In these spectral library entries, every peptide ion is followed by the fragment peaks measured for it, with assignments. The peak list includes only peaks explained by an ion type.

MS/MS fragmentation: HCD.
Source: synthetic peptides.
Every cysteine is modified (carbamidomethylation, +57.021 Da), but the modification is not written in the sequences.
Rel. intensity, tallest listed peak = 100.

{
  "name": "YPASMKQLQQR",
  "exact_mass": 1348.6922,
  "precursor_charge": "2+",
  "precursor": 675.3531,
  "msms": [[136.076, 15, "immonium Y"], [141.102, 4, "internal PA-CO"], [169.097, 7, "internal PA"], [175.119, 7, "y1+"], [233.128, 18, "a2+"], [238.117, 2, "internal PAS-H2O"], [256.129, 7, "internal PAS"], [261.123, 18, "b2+"], [303.178, 4, "y2+"], [314.150, 6, "b3-H2O+"], [332.160, 7, "b3+"], [387.169, 3, "internal PASM"], [391.197, 2, "a4+"], [400.739, 3, "y6++"], [401.180, 3, "b4-H2O+"], [419.191, 6, "b4+"], [431.236, 9, "y3+"], [466.259, 2, "y7++"], [509.776, 13, "y8++"], [515.267, 3, "b9-H2O++"], [522.236, 2, "a5+"], [532.221, 2, "b5-H2O+"], [544.322, 13, "y4+"], [545.297, 15, "y9++"], [550.233, 2, "b5+"], [584.815, 7, "y10-H2O++"], [585.313, 10, "y10-NH3++"], [593.821, 100, "y10++"], [643.321, 3, "internal PASMKQ"], [655.357, 3, "y5-NH3+"], [666.345, 20, "precursor-H2O++"], [666.842, 24, "precursor-NH3++"], [672.378, 30, "y5+"], [678.330, 3, "b6+"], [800.474, 30, "y6+"], [919.474, 2, "b8+"], [931.514, 17, "y7+"], [1001.526, 3, "y8-NH3+"], [1018.546, 29, "y8+"], [1072.559, 2, "y9-NH3+"], [1089.583, 38, "y9+"], [1186.631, 6, "y10+"]]
}
Confidence in the match: 0.99

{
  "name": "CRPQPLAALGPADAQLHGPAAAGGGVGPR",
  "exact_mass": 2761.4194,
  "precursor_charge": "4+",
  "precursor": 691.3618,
  "msms": [[211.143, 2, "internal PL"], [226.117, 4, "internal PQ"], [242.148, 3, "internal QL"], [320.155, 9, "b5++"], [329.191, 2, "y3+"], [376.696, 11, "b6++"], [412.215, 37, "b7++"], [447.734, 46, "b8++"], [483.763, 2, "y12++"], [504.278, 11, "b9++"], [532.786, 13, "b10++"], [542.245, 12, "b4+"], [552.286, 4, "y13++"], [566.959, 31, "y19+++"], [585.968, 8, "y20+++"], [586.303, 11, "y20+++ isotope"], [599.330, 6, "y7+"], [653.327, 2, "y8-NH3+"], [670.361, 7, "y8+"], [672.859, 2, "y15++"], [686.855, 3, "precursor-H2O++++"], [687.112, 4, "precursor-NH3++++"], [708.374, 11, "y16++"], [741.397, 3, "y9+"], [752.381, 6, "b6+"], [765.891, 13, "y17++"], [801.410, 7, "y18++"], [812.443, 2, "y10+"], [823.425, 16, "b7+"], [841.428, 3, "y19-NH3++"], [849.937, 97, "y19++"], [866.460, 2, "a8+"], [869.443, 3, "y20-H2O++"], [878.448, 100, "y20++"], [894.461, 45, "b8+"], [909.487, 9, "y11+"], [934.990, 18, "y21++"], [966.509, 14, "y12+"], [970.509, 10, "y22++"], [1006.026, 9, "y23++"], [1007.538, 12, "b9+"], [1064.565, 15, "b10+"], [1103.565, 8, "y13+"], [1216.649, 3, "y14+"]]
}
Confidence in the match: 0.99

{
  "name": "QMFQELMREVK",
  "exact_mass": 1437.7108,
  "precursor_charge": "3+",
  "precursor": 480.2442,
  "msms": [[120.081, 16, "immonium F"], [129.102, 5, "y1-H2O+"], [130.086, 3, "y1-NH3+"], [147.113, 6, "y1+"], [232.112, 2, "a2+"], [242.096, 2, "b2-H2O+"], [243.079, 3, "b2-NH3+"], [246.181, 11, "y2+"], [260.107, 1, "b2+"], [276.134, 4, "internal FQ"], [331.686, 2, "y5++"], [390.148, 2, "b3-NH3+"], [393.878, 10, "y9+++"], [407.175, 2, "b3+"], [443.744, 3, "y7-H2O++"], [452.750, 16, "y7++"], [474.241, 100, "precursor-H2O+++"], [507.774, 6, "y8-H2O++"], [508.267, 16, "y8-NH3++"], [516.779, 20, "y8++"], [523.750, 1, "b8-H2O++"], [531.331, 1, "y4+"], [581.311, 1, "y9-H2O++"], [581.803, 1, "y9-NH3++"], [588.271, 17, "b9-H2O++"], [590.313, 43, "y9++"], [637.805, 5, "b10-H2O++"], [645.344, 1, "y5-NH3+"], [646.809, 2, "b10++"], [655.833, 6, "y10++"], [662.366, 3, "y5+"], [775.453, 2, "y6+"], [904.492, 3, "y7+"]]
}
Confidence in the match: 0.99

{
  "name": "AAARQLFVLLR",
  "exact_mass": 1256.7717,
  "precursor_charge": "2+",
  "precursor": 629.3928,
  "msms": [[120.081, 11, "immonium F"], [143.081, 11, "b2+"], [175.119, 100, "y1+"], [271.176, 23, "y2-NH3+"], [288.203, 14, "y2+"], [370.218, 22, "b4+"], [384.260, 13, "y3-NH3+"], [401.290, 16, "y3+"], [429.253, 14, "b8++"], [485.796, 10, "b9++"], [500.354, 13, "y4+"], [549.843, 11, "y9-NH3++"], [620.382, 37, "precursor-H2O++"], [620.886, 92, "precursor-NH3++"], [647.433, 32, "y5+"], [741.412, 8, "b7-NH3+"], [758.428, 14, "b7+"], [760.503, 20, "y6+"], [857.496, 42, "b8+"], [888.565, 31, "y7+"], [970.587, 45, "b9+"], [1083.667, 76, "b10+"], [1098.666, 11, "y9-NH3+"]]
}
Confidence in the match: 0.99

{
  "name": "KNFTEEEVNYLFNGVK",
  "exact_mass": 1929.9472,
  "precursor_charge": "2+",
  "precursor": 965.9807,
  "msms": [[102.055, 8, "immonium E"], [120.081, 45, "immonium F"], [129.103, 100, "y1-H2O+"], [130.087, 23, "y1-NH3+"], [136.076, 26, "immonium Y"], [147.113, 43, "y1+"], [226.119, 18, "b2-NH3+"], [234.123, 15, "internal NF-CO"], [241.083, 10, "internal EE-H2O"], [243.143, 18, "b2+"], [246.182, 7, "y2+"], [250.120, 12, "internal NY-CO"], [259.092, 13, "internal EE"], [262.118, 24, "internal NF"], [271.138, 7, "internal NGV"], [277.155, 7, "internal YL"], [278.113, 13, "internal NY"], [303.203, 22, "y3+"], [319.140, 14, "internal FNG"], [358.160, 6, "internal EEV"], [372.201, 14, "b3-H2O+"], [373.187, 19, "b3-NH3+"], [377.181, 7, "internal VNY"], [390.213, 11, "b3+"], [391.197, 12, "internal NYL"], [400.220, 12, "y4-NH3+"], [417.246, 22, "y4+"], [489.185, 7, "internal TEEE"], [547.288, 9, "y5-NH3+"], [564.315, 26, "y5+"], [677.399, 12, "y6+"], [840.459, 7, "y7+"], [878.384, 8, "b7+"], [954.503, 9, "y8+"]]
}
Confidence in the match: 0.99

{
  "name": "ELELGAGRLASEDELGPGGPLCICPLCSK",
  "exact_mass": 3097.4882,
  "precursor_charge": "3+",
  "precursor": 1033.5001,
  "msms": [[102.054, 14, "a1+"], [127.086, 22, "internal GP-CO"], [129.102, 41, "y1-H2O+"], [130.086, 16, "y1-NH3+"], [133.042, 24, "immonium C(cam)"], [147.112, 20, "y1+"], [155.081, 34, "internal GP"], [183.149, 38, "internal PL-CO"], [211.144, 32, "internal PL"], [212.103, 39, "internal GPG"], [215.139, 49, "a2+"], [225.122, 25, "b2-H2O+"], [234.144, 25, "y2+"], [242.150, 12, "internal LGA"], [243.134, 35, "b2+"], [246.126, 17, "internal LC-CO"], [269.123, 15, "internal GPGG"], [274.120, 13, "internal LC"], [300.156, 11, "internal ELG"], [325.187, 11, "internal LGPG"], [371.174, 77, "internal PLC"], [394.174, 69, "y3+"], [422.242, 12, "internal PGGPL"], [434.153, 14, "internal CIC"], [507.255, 16, "y4+"], [582.272, 12, "internal PGGPLC"], [604.313, 100, "y5+"], [764.339, 49, "y6+"], [826.433, 13, "b8+"], [877.434, 24, "y7+"], [889.443, 17, "b18-NH3++"], [1037.459, 28, "y8+"], [1247.610, 24, "y10+"], [1323.639, 19, "b13-H2O+"], [1341.673, 51, "b13+"], [1470.711, 29, "b14+"], [1640.799, 20, "b16+"]]
}
Confidence in the match: 0.99